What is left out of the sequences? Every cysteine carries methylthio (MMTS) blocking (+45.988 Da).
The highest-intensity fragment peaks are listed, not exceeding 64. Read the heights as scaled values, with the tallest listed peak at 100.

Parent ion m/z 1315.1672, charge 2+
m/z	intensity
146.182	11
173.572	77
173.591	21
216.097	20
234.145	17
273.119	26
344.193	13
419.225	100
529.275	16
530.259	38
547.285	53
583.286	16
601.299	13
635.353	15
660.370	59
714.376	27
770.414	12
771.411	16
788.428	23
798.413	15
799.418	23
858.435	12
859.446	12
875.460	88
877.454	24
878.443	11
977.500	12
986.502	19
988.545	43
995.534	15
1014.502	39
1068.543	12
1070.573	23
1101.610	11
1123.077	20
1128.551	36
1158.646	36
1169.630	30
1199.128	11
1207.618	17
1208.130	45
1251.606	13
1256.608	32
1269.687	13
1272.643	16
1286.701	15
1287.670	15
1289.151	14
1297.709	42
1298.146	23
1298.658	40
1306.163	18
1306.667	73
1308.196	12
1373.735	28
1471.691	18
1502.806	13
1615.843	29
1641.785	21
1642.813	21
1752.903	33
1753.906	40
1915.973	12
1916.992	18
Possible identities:
- SQGLSQLYHNQSQGLLSQLQGQSK: 99%
Share of listed intensity explained: 73%
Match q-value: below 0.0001
Source protein: Eukaryotic translation initiation factor 4 gamma 2 (Eif4g2, Q62448)
Position in protein: 431-454
Species: Mus musculus
Observed mass: 2628.320 Da
Ions assigned:
y2: 234.145
y4: 419.225
y5: 547.285
y6: 660.370
y7: 788.428
y8: 875.460
y9: 988.545
y10: 1101.610
y11: 1158.646
y12: 1286.701
y13: 1373.735
y15: 1615.843
y16: 1752.903
y17: 1915.973
y22^2+: 1207.618
b2: 216.097
b3: 273.119
b6: 601.299
b7: 714.376
b8: 877.454
b9: 1014.502
b10: 1128.551
b11: 1256.608
b13: 1471.691
b15: 1641.785
y3-18: 344.193
y5-18: 529.275
y5-17: 530.259
y7-18: 770.414
y7-17: 771.411
y8-17: 858.435
y12-17: 1269.687
y12-17^2+: 635.353
y15-18^2+: 799.418
y22-17^2+: 1199.128
b6-18: 583.286
b8-18: 859.446
a9: 986.502
parent-18^2+: 1306.163
parent-17^2+: 1306.667
y22^2+ M+1: 1208.130
y16 M+1: 1753.906
y17 M+1: 1916.992

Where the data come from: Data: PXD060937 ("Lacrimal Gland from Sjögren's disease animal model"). The analysed material came from Mus musculus. Sample conditions: material: lacrimal gland; strain: BALB/c; health: healthy control; time: 38 weeks of age; extract: urea lysate, S-Trap tryptic digest. For digestion, trypsin was used. Instrument: Orbitrap Fusion ETD; fragmentation: HCD.